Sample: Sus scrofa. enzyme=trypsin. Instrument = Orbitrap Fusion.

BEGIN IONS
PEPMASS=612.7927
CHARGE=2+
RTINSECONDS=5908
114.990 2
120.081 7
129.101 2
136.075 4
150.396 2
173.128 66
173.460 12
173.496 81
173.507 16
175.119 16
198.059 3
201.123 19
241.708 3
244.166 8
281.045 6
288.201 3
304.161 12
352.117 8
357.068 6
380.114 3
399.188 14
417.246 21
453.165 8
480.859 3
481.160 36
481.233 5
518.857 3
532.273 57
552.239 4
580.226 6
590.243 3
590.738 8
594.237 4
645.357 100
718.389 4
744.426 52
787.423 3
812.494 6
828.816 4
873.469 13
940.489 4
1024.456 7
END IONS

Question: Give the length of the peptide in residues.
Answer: It has 10 residues.

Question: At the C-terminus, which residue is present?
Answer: R = arginine.

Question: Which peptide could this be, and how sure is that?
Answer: SIC[Trioxidation]EVLDLER
Assignment confidence: 0.90

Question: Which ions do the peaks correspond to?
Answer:
y1 +R: 175.119
y2 +E: 304.161
y3 +L: 417.246
y4 +D: 532.273
y5 +L: 645.357
y6 +V: 744.426
y7 +E: 873.469
y8 +C[Trioxidation]: 1024.456
b2 +SI: 201.123
b3 +C[Trioxidation]: 352.117
b4 +E: 481.160
b5 +V: 580.226
a2: 173.128
a4: 453.165
internal C[Trioxidation]E: 281.045
internal C[Trioxidation]EV: 380.114

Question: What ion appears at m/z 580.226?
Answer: The peak at m/z 580.226 is assigned to b5, which represents the first 5 residues (SICEV), charge 1+.